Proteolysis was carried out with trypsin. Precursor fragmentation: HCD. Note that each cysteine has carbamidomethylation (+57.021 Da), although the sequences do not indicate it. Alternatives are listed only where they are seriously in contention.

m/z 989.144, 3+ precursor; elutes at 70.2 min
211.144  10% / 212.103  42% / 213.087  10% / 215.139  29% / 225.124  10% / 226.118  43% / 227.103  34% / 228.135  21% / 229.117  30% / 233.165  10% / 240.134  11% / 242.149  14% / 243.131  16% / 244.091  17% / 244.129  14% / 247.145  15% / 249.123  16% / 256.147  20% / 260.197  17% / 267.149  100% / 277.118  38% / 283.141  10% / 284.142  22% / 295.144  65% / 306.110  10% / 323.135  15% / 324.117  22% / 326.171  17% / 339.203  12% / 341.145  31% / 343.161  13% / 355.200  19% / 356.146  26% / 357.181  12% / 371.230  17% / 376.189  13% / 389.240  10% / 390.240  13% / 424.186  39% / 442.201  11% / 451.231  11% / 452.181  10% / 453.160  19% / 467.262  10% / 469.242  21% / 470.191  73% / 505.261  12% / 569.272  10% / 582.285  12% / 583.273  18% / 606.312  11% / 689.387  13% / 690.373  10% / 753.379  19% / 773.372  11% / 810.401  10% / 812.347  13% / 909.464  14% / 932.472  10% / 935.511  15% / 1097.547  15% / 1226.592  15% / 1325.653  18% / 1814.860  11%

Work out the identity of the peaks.
y3 +KDK at 390.240, y4 +D at 505.261, y5 +T at 606.312, y6 +F at 753.379, y8 +GV at 909.464, y10 +ST at 1097.547, y11 +E at 1226.592, y12 +V at 1325.653, y17 at 1814.860, b2 +NP at 212.103, b3 +E at 341.145, b4 +E at 470.191, b5 +I at 583.273, y2-H2O at 244.129, y5-NH3++ at 295.144, b3-H2O at 323.135, b3-NH3 at 324.117, b4-H2O at 452.181, b4-NH3 at 453.160, internal VGA at 228.135, internal GAD at 244.091, internal GEVG at 343.161, internal PEE at 356.146, internal PWGEV at 569.272

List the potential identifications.
NPEEIPWGEVGADFVVESTGVFTDKDK - 0.99

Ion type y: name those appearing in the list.
y3, y4, y5, y6, y8, y10, y11, y12 and y17.

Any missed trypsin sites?
Total missed: 1 (after K25).